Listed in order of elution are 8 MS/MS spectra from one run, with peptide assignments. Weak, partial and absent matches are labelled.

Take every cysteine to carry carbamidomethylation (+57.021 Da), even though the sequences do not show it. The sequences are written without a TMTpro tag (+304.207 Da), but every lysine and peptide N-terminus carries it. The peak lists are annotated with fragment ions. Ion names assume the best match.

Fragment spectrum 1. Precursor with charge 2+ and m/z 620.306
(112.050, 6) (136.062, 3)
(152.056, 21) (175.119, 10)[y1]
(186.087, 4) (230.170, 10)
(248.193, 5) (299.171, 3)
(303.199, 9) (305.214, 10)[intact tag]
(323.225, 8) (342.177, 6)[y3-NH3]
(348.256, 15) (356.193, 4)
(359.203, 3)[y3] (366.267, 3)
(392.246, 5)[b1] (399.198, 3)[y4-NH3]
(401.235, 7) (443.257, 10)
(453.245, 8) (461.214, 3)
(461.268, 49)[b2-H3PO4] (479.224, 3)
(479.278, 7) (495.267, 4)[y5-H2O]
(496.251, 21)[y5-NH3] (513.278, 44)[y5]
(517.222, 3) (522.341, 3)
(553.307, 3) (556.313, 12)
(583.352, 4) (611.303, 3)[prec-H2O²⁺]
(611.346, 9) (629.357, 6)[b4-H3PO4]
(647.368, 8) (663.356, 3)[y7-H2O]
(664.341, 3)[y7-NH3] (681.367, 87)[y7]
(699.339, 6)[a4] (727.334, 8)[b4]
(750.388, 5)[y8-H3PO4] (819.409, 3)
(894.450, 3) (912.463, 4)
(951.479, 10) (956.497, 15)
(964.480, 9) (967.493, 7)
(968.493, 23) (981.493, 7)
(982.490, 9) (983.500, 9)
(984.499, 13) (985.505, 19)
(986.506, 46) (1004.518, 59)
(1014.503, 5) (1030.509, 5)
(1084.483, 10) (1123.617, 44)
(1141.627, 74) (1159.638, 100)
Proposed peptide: SS(ph)PAPGPSR
Estimated confidence: high, 99%
Formula: C43[13C]7H84N13[15N]2O19P
Organism: Mus musculus
Cleavage: one end was not made by the enzyme

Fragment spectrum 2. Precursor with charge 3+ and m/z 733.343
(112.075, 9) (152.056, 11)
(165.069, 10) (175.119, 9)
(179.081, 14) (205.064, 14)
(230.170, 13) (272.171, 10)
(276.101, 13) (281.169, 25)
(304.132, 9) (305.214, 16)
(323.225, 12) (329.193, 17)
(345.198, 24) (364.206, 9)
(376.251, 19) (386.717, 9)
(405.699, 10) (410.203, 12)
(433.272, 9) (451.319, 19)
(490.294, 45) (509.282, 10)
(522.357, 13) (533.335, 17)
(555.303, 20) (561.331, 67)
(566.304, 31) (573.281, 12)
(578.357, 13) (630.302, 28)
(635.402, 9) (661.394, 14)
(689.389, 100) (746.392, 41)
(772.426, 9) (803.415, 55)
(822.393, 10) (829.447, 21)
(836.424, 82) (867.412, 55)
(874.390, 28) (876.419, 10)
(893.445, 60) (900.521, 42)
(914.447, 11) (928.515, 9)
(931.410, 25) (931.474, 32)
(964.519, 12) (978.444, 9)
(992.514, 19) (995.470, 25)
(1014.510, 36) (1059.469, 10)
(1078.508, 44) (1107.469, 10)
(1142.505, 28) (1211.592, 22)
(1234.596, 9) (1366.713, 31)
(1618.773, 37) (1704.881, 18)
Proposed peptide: no confident match

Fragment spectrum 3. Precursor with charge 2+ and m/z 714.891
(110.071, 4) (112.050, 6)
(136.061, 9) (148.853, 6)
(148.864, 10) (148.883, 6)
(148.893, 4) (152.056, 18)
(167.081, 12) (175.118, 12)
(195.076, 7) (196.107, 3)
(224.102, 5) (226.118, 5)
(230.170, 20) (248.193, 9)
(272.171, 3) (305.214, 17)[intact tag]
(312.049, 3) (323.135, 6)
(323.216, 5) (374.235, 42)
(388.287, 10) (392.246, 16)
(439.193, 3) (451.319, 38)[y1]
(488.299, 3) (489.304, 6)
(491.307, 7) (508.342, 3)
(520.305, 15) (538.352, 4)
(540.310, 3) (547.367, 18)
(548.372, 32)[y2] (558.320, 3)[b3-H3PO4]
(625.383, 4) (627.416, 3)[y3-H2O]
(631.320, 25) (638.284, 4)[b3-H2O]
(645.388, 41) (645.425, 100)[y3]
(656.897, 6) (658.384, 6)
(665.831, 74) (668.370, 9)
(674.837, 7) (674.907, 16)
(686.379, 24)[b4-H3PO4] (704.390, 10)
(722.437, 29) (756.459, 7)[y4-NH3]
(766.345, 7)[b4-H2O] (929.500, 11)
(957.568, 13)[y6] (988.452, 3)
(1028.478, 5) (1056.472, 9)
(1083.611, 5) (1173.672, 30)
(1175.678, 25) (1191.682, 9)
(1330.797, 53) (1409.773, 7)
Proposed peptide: S(ph)PSQPPK
Estimated confidence: high, 98%
Formula: C48[13C]14H104N11[15N]4O20P
Organism: Mus musculus
Cleavage: one end was not made by the enzyme

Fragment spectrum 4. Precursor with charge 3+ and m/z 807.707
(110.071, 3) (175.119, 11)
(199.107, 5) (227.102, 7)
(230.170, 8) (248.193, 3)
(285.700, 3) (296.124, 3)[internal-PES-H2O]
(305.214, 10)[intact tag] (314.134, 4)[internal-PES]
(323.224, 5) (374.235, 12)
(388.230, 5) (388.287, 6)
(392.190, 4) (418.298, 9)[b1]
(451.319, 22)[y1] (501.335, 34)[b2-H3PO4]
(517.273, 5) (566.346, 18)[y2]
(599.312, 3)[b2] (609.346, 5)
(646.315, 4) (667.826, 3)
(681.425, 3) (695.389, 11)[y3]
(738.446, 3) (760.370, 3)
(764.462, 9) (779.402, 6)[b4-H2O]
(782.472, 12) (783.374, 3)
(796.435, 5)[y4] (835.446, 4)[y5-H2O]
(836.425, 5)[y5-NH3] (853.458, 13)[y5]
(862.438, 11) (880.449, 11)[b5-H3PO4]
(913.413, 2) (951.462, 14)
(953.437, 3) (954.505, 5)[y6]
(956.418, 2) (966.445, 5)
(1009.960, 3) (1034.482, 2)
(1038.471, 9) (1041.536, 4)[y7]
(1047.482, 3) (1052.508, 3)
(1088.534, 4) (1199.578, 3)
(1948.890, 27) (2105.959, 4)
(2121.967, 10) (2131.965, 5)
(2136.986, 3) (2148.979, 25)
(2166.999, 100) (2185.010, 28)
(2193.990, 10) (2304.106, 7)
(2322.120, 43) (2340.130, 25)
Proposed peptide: LT(ph)PTT(ph)PESSSTGTEDK at M+2
Estimated confidence: low, 45%
Competing matches: LT(ph)PT(ph)TPESSSTGTEDK at M+2 (very low, 35%); LT(ph)PTTPES(ph)SSTGTEDK at M+2 (very low, 5%)
The site of the modification is ambiguous.
Organism: Mus musculus

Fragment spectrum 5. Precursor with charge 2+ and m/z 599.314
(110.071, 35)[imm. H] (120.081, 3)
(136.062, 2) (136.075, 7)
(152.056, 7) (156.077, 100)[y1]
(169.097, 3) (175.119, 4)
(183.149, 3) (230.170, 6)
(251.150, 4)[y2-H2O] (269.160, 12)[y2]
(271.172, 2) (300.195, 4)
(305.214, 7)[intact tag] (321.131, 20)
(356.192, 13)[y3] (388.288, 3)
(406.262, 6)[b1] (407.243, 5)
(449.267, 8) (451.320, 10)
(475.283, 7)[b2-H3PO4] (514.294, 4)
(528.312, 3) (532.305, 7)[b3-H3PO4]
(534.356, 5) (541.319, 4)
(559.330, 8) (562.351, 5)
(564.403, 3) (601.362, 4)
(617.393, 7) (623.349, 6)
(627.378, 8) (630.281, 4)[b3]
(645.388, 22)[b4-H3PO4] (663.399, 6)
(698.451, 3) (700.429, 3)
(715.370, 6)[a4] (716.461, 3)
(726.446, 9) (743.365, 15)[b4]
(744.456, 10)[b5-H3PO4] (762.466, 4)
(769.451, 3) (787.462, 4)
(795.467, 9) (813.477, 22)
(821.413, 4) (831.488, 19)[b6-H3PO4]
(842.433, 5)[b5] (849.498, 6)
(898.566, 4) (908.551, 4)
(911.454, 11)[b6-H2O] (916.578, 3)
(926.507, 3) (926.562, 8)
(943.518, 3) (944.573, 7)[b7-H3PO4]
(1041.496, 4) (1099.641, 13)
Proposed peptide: TS(ph)GLVSLH
Estimated confidence: fairly high, 95%
Formula: C43[13C]7H86N11[15N]2O18P
Organism: Mus musculus
Cleavage: one end was not made by the enzyme

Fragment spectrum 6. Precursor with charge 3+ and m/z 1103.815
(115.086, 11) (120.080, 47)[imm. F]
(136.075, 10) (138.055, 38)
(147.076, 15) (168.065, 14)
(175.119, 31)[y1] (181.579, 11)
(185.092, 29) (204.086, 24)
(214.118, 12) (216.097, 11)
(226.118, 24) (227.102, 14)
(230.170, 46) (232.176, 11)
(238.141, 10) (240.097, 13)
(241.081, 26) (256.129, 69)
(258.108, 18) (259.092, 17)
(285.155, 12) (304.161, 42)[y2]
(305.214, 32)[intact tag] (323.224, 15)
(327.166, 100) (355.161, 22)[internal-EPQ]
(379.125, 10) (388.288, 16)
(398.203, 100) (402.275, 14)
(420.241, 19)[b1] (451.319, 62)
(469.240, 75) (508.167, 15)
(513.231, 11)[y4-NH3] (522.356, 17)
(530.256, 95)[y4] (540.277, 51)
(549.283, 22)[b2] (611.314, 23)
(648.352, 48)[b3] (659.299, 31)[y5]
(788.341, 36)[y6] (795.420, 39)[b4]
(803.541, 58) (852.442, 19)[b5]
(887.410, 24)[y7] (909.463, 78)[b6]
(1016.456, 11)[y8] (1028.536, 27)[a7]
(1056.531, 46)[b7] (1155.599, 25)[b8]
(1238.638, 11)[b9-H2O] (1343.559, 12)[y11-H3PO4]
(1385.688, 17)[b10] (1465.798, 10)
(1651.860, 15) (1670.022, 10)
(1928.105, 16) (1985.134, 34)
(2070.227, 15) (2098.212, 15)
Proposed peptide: DEVFGGFVTEPQEES(ph)EEEVEEPEER
Estimated confidence: high, 99%
Formula: C132[13C]7H207N30[15N]2O59P
Organism: Mus musculus
Cleavage: one end was not made by the enzyme

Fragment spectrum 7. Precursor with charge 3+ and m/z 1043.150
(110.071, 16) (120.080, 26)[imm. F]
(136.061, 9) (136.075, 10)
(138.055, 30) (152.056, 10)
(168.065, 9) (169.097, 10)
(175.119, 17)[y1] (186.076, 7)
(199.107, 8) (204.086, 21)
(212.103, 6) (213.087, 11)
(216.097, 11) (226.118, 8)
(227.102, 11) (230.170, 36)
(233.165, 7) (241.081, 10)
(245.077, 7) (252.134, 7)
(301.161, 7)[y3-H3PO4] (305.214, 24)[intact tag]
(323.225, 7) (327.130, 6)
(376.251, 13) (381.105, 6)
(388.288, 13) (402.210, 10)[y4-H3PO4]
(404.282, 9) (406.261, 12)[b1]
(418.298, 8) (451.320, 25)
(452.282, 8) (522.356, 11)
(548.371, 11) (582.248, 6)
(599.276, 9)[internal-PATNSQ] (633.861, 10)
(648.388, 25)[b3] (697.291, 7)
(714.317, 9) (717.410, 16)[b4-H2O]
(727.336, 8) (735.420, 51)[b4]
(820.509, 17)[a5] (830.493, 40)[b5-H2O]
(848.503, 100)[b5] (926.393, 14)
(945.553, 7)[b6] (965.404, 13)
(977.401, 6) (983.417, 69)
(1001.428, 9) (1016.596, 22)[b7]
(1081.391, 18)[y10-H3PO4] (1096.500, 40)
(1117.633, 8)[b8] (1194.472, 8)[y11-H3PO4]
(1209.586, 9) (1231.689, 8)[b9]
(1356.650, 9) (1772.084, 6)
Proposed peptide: TLESLPATNSQQFILGPDQDS(ph)TGS(ph)R at M+1
Estimated confidence: fairly high, 85%
Competing matches: TLESLPATNSQQFILGPDQDS(ph)T(ph)GSR at M+1 (very low, 10%)
The site of the modification is ambiguous.
Formula: C120[13C]7H207N33[15N]2O52P2
Organism: Mus musculus

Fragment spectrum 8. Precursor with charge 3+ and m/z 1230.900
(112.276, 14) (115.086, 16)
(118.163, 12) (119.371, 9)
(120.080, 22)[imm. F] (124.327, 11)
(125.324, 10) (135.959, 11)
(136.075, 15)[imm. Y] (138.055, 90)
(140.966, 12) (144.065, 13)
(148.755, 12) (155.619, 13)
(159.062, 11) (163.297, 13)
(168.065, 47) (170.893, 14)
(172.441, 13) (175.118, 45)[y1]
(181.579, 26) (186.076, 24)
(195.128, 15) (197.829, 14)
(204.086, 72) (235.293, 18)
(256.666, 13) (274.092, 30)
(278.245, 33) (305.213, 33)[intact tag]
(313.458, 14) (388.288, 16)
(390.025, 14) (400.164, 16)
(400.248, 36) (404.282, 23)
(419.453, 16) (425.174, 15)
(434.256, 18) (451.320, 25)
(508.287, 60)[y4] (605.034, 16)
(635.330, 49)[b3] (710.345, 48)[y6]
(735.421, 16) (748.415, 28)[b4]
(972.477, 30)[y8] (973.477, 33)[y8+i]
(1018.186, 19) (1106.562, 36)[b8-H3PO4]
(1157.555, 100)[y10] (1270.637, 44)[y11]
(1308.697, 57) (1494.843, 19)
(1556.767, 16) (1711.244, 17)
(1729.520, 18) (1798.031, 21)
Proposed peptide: NTDLTS(ph)TSLAGS(ph)NQFGSCILGQYVSDFSVR at M+2
Estimated confidence: very low, 15%
Competing matches: NTDLT(ph)STSLAGS(ph)NQFGSCILGQYVSDFSVR at M+2 (very low, 15%); NTDLTS(ph)TSLAGSNQFGS(ph)CILGQYVSDFSVR at M+2 (very low, 15%); NTDLT(ph)STSLAGSNQFGS(ph)CILGQYVSDFSVR at M+2 (very low, 15%)
The site of the modification is ambiguous.

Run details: The sample was taken from Mus musculus. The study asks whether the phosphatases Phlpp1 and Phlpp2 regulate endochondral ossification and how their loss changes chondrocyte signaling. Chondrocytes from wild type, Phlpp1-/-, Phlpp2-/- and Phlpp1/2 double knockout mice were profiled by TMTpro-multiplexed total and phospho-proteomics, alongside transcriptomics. Conditions of this sample: material: chondrocytes; extract: phosphopeptide enriched (Fe-NTA); fraction: 08. enzyme=trypsin. Data acquired on Orbitrap Fusion Lumos.